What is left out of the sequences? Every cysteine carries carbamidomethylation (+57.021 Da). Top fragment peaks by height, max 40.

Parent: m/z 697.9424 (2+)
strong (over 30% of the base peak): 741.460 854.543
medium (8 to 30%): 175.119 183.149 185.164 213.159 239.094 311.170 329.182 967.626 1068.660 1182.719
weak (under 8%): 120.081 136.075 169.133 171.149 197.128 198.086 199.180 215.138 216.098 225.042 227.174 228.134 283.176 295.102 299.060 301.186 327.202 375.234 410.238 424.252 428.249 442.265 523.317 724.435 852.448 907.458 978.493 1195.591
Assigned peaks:
175.12  y1
375.23  y3
741.46  y7
854.54  y8
967.63  y9
1182.72  y11
213.16  b2
327.20  b3
428.25  b4
724.44  y7-NH3
410.24  b4-H2O
523.32  b5-H2O
185.16  a2
169.13  internal PV-CO
197.13  internal PV
198.09  internal NT-H2O
199.18  internal LL-CO
215.14  internal TL
216.10  internal NT
227.17  internal LL
228.13  internal LN
311.17  internal LNT-H2O
329.18  internal LNT
442.27  internal LNTL
Candidate: VLNTLLPVGILSR, 99%
Modified residues: none
Theoretical neutral mass: 1393.8657 Da
Bonds covered: 7 of 12
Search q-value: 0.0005
Precursor neutral mass: 1393.870 Da
Order taken from the database: V1-L2, P7-I10, L11-S12

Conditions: Proteolysis was carried out with trypsin. Instrument and fragmentation method: Q Exactive, HCD.